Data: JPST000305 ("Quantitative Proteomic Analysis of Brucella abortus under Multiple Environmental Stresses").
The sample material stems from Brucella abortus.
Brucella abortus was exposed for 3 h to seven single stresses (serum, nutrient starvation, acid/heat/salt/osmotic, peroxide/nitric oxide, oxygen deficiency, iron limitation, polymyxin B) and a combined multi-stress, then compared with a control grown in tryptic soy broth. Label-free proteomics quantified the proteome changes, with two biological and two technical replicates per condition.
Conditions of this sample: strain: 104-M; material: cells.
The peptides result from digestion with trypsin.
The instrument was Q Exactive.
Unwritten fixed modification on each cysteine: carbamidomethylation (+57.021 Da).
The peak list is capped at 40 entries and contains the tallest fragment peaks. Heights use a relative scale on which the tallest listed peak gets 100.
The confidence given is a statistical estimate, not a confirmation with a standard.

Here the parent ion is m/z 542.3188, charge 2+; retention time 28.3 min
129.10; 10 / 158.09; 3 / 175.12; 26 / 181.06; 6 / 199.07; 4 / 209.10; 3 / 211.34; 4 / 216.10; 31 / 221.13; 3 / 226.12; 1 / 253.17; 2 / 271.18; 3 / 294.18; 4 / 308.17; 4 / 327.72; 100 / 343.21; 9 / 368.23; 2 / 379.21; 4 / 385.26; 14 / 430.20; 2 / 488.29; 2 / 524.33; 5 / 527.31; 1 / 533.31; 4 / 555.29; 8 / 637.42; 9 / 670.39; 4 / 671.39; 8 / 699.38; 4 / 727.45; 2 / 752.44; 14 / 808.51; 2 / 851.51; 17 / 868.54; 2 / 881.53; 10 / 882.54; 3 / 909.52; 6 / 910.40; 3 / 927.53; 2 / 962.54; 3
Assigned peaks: 175.12 y1; 385.26 y3; 271.18 y4(2+); 327.72 y5(2+); 868.54 y7; 216.10 b2; 430.20 b4; 699.38 b6; 909.52 b8; 158.09 y1-17; 368.23 y3-17; 524.33 y4-17; 637.42 y5-17; 752.44 y6-17; 851.51 y7-17; 199.07 b2-17; 881.53 a8; 533.31 precursor-18(2+)
Shortlist:
- SQVDIRPIR | 99%
Backbone bonds with an ion: 5 of 8 | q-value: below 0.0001 | Protein: 30S ribosomal protein S1 (rpsA, Q57FY6) | Location: 140-148 | Organism: Brucella abortus | Precursor neutral mass: 1082.623 Da | Order not fixed by the main ion series: S1-Q2, V3-D4, P7-I8